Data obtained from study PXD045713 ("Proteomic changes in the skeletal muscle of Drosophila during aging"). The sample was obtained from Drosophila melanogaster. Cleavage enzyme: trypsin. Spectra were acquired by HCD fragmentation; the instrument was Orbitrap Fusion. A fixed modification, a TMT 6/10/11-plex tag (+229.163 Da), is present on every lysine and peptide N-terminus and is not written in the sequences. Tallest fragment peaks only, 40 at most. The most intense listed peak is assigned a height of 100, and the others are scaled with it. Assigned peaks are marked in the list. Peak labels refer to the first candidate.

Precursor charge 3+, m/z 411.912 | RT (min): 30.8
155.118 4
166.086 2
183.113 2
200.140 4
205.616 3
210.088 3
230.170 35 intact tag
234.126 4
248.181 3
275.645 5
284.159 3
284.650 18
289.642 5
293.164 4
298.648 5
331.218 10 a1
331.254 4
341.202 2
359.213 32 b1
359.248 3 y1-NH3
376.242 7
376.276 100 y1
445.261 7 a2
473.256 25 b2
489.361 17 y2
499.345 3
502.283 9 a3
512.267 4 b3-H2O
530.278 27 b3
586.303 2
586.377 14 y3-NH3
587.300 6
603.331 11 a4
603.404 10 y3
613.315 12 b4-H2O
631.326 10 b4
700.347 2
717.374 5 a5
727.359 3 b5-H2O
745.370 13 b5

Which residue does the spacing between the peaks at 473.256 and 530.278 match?
Difference 57.022, in line with glycine (G) (residue mass 57.021).

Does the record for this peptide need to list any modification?
No, none to report.

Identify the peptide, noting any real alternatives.
ENGTNIK
Confidence: almost certain, 99%

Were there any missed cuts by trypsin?
None were missed.

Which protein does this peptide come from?
Cystatin-like protein (Cys, P23779), residues 106 to 112 (not unique: other genes encoding it, 1).

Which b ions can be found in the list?
b1, b2, b3, b4 and b5.